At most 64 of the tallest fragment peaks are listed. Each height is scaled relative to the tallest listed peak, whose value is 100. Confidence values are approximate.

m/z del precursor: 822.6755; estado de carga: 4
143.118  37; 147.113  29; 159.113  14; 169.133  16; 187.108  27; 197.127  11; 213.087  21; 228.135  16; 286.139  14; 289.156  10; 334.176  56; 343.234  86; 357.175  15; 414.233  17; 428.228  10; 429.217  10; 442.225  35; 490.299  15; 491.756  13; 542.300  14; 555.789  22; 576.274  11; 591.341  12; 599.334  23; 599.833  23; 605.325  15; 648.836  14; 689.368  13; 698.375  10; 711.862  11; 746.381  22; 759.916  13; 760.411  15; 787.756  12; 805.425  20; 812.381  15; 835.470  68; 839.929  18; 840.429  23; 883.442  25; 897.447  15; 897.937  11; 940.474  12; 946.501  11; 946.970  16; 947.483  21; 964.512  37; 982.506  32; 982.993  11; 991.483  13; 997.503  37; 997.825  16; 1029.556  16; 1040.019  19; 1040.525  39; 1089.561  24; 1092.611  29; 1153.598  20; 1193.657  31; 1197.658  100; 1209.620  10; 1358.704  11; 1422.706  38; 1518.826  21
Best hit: GLKDNFAHVQVSVVDC(cam)PDLTKEPFTFPVK
Chance of being right: 99%
Alternatives: none
Formula: C150H231N37O44S
Mass error: +1.0 ppm
Share of listed intensity explained: 67%
Observed mass: 3286.673 Da
Ions assigned: 147.113 [y1] | 343.234 [y3] | 490.299 [y4] | 591.341 [y5] | 835.470 [y7] | 964.512 [y8] | 1092.611 [y9] | 1193.657 [y10] | 1518.826 [y13] | 759.916 [y13++] | 839.929 [y14++] | 897.447 [y15++] | 946.970 [y16++] | 1040.019 [y18++] | 1089.561 [y19++] | 1153.598 [y20++] | 414.233 [b4] | 746.381 [b7] | 883.442 [b8] | 442.225 [b8++] | 982.506 [b9] | 491.756 [b9++] | 555.789 [b10++] | 1209.620 [b11] | 605.325 [b11++] | 648.836 [b12++] | 698.375 [b13++] | 805.425 [b15++] | 991.483 [b18++] | 946.501 [y8-H2O] | 947.483 [y8-NH3] | 689.368 [b13-H2O++] | 143.118 [a2] | 159.113 [VS-CO internal] | 169.133 [PV-CO internal] | 187.108 [VS internal] | 197.127 [PV internal] | 213.087 [PD internal] | 228.135 [VQ internal] | 760.411 [y13++ isotope] | 840.429 [y14++ isotope] | 1040.525 [y18++ isotope]

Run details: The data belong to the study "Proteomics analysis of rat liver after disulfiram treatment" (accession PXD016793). The sample under study is from Rattus norvegicus. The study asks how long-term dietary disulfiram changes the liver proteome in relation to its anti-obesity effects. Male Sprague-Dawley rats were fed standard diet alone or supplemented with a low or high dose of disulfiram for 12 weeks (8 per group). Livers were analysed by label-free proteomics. The sample: strain: Sprague-Dawley; material: liver; treatment: disulfiram; dose: 100 mg/kg body weight; medium: standard diet; time: 12 weeks. Proteolysis: trypsin. Instrument: Q Exactive, HCD.